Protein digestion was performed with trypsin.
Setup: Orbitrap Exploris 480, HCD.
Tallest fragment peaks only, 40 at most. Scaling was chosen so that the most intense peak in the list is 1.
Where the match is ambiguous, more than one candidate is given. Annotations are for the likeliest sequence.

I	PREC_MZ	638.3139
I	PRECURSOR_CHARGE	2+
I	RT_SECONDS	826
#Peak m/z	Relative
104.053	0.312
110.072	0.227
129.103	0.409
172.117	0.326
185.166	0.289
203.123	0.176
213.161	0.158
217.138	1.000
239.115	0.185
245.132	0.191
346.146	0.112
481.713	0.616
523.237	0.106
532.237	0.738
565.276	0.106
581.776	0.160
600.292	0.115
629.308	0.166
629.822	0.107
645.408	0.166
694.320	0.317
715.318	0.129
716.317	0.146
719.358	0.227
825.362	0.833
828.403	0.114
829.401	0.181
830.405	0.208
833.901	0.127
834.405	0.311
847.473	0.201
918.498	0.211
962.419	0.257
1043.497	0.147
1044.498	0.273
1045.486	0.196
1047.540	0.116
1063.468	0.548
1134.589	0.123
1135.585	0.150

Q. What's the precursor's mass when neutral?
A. 1274.613 Da, where the mass equals 2 times (m/z − 1.00728).

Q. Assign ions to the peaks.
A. 565.276 (y4); 694.320 (y5 +E); 825.362 (y6 +M); 962.419 (y7 +H); 481.713 (y7++); 1063.468 (y8 +T); 532.237 (y8++); 581.776 (y9++ +V); 213.161 (b2 +IV); 523.237 (y8-H2O++); 185.166 (a2); 629.308 (precursor-H2O++); 239.115 (internal TH); 104.053 (imm(M)); 110.072 (imm(H))

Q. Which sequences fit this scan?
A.
#1 IVTHMEEFNR (confidence 0.99)

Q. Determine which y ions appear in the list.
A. y4, y5, y6, y7, y8 and y9.

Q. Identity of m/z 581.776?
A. The peak at m/z 581.776 is y9++: the last 9 residues (VTHMEEFNR), charge 2+.

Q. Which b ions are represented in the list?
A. b2.